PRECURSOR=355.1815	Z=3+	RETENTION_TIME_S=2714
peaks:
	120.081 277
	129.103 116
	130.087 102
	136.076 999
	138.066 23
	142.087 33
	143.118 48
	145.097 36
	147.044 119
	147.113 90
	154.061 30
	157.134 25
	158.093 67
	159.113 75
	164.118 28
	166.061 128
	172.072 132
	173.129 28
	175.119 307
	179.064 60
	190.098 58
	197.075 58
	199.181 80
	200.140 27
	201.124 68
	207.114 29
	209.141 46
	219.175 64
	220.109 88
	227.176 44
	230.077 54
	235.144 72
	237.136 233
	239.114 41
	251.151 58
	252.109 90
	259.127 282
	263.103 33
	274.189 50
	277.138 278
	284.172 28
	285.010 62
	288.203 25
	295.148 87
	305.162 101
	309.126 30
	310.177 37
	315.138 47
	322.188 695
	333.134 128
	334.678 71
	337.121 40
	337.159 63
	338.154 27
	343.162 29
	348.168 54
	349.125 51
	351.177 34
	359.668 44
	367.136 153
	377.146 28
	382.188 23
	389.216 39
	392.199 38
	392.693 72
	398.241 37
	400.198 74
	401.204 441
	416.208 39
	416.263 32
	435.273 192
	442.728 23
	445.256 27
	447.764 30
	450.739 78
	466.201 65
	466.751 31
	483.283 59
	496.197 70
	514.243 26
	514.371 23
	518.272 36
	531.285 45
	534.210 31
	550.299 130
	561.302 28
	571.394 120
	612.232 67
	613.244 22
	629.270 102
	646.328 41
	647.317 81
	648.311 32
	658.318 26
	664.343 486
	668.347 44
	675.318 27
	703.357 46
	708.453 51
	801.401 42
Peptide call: YVHNDIFR
Probability: 0.99
PTMs: none
Chemical formula: C49H70N14O13
Theoretical neutral mass: 1062.5247 Da
Precursor mass error: -1.9 ppm
Matched intensity: 55%
Source protein: Ras GTPase-activating protein-binding protein 1 (G3BP1, Q13283)
Protein positions: 125-132
Stretches of unproven order: none
Assigned peaks:
ion	m/z
Imm-F	120.081
Imm-Y	136.076
y1-NH3	158.093
y1	175.119
int(VH-CO)	209.141
int(ND)	230.077
a2	235.144
int(VH)	237.136
int(HN)	252.109
y2-NH3	305.162
b5 2+	315.138
y2	322.188
int(NDI)	343.162
int(VHN)	351.177
int(HND)	367.136
b3-H2O	382.188
y6-H2O 2+	392.199
y6-NH3 2+	392.693
b3	400.198
y6 2+	401.204
y3	435.273
y7 2+	450.739
b4	514.243
y4	550.299
b5	629.270
y5-H2O	646.328
y5-NH3	647.317
y5	664.343
y6	801.401

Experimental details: The sample derives from Homo sapiens. Experimental condition: run type: fraction series; strain: HEK293; material: cells; dose: 250 µg peptide; fraction: 06. Fragmentation technique: HCD.